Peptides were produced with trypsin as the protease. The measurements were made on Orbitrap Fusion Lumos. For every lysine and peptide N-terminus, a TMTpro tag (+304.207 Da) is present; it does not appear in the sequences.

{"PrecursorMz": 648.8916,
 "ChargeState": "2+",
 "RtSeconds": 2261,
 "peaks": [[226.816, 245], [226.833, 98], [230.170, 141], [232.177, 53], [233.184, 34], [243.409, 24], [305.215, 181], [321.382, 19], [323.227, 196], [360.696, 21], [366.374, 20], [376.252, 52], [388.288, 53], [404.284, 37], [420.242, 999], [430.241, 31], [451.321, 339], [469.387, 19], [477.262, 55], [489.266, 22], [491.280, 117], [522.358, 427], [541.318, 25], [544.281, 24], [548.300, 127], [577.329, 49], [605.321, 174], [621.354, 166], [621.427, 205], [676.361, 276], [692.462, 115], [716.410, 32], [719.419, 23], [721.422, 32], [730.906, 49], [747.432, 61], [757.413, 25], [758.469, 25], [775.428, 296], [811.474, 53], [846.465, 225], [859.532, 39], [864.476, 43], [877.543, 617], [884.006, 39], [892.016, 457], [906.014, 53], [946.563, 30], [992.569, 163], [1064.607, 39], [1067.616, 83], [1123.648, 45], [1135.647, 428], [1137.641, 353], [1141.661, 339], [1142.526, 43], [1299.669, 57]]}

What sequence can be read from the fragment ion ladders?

Taking the precursor at m/z 648.8916 with its charge of 2+, we get a neutral mass of 1295.769 Da.

With water plus a proton (19.018) as the starting point, the y ladder from the C-terminus reads:
y1 451.321: +432.303 = K(+304.21)
y2 522.358: +71.037 = A
y3 621.427: +99.069 = V
y4 692.462: +71.035 = A
y6 877.543: +185.081 = a gap consistent with A + N, or G + Q
Going from the last y ion to the whole peptide (MH+): 419.23 = a gap consistent with D, after taking off the terminal +304.21

b ions in order from the N-terminus, measured from a proton (1.007):
b1 420.242: +419.235 = a gap consistent with D, after taking off the terminal +304.21
b2 477.262: +57.020 = G
b3 605.321: +128.059 = Q
b4 676.361: +71.040 = A
b5 775.428: +99.067 = V
b6 846.465: +71.037 = A
Gap from the last b ion to MH+ - H2O: 432.30 = K(+304.21)

These singly charged ions give only part of the sequence: [419.235 Da]GQAVAK.

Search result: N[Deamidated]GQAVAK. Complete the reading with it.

419.235 Da is [TMTpro]-N[Deamidated], whose residues add up to 419.234.
Calculated mass 1295.769 Da; observed 1295.769 Da.

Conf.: confident
Fragment matches: 451.321 y1; 522.358 y2; 621.427 y3; 692.462 y4; 877.543 y6; 420.242 b1; 477.262 b2; 605.321 b3; 676.361 b4; 775.428 b5; 846.465 b6; 757.413 b5-H2O; 577.329 a3; 747.432 a5; 305.215 intact tag